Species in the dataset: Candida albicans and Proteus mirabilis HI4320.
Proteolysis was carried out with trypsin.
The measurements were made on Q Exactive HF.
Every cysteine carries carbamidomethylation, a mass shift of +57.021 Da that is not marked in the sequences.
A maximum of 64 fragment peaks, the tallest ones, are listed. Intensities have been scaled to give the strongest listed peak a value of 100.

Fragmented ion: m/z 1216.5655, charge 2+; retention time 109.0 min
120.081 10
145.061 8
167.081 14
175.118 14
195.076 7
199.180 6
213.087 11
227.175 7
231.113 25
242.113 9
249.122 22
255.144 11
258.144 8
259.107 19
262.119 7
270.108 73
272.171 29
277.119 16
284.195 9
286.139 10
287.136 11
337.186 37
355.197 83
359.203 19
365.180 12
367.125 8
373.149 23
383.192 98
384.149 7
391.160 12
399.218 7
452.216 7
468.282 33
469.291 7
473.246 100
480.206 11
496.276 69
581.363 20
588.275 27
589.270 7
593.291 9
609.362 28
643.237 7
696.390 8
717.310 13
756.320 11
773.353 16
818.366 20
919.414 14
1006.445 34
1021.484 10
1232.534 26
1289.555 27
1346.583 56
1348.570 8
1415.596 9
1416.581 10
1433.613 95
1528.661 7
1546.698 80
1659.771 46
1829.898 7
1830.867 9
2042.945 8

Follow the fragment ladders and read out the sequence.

The precursor at m/z 1216.5655, charge 2+, has a neutral mass of 2431.116 Da.

The y ions, taken from the C-terminus, build up from water plus a proton (19.018):
y1 175.118: +156.100 = R
y2 272.171: +97.053 = P
y3 359.203: +87.032 = S
y4 473.246: +114.043 = N
y5 588.275: +115.029 = D
y6 717.310: +129.035 = E
y7 818.366: +101.056 = T
y8 919.414: +101.048 = T
y9 1006.445: +87.031 = S
y11 1232.534: +226.089 = maybe E + P; order not shown
y12 1289.555: +57.021 = G
y13 1346.583: +57.028 = G
y14 1433.613: +87.030 = S
y15 1546.698: +113.085 = L/I
y16 1659.771: +113.073 = L/I
Interval from the last y ion to the full peptide (MH+): 772.35 = a gap, not read here

The b series is read from the N-terminus and starts from a proton (1.007):
b2 277.119: +276.112 = maybe E + F; order not shown
b3 391.160: +114.041 = N
b 773.353: +382.193 = a gap, not read here

Partial sequence: {276.112}N{382.193}LLSGG{226.089}STTEDNSPR. Mass does not tell L from I, so L stands for either.

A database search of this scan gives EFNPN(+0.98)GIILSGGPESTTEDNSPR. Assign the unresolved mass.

276.112 = EF (calculated 276.111)
382.193 = PN(+0.98)GI (calculated 382.185)
226.089 = PE (calculated 226.095)
Calculated mass 2431.114 Da; observed 2431.116 Da.

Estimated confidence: fairly high
Interpreted peaks:
y1: 175.12
y2: 272.17
y3: 359.20
y4: 473.25
y5: 588.28
y6: 717.31
y7: 818.37
y8: 919.41
y9: 1006.45
y11: 1232.53
y12: 1289.56
y13: 1346.58
y14: 1433.61
y15: 1546.70
y16: 1659.77
y18: 1829.90
y20^2: 1021.48
b2: 277.12
b3: 391.16
b7: 773.35
y2-17: 255.14
y14-18: 1415.60
y14-17: 1416.58
y15-18: 1528.66
b2-18: 259.11
b3-18: 373.15
b6-17: 643.24
b7-17: 756.32
a2: 249.12
int(SG): 145.06
int(II-28): 199.18
int(PN(+0.98)): 213.09
int(II): 227.18
int(LSG): 258.14
int(FN): 262.12
int(PN(+0.98)G): 270.11
int(GII): 284.20
int(N(+0.98)GI): 286.14
int(PN(+0.98)GI): 383.19
int(NPN(+0.98)G): 384.15
int(PN(+0.98)GII): 496.28
int(PN(+0.98)GIIL): 609.36
imm. F: 120.08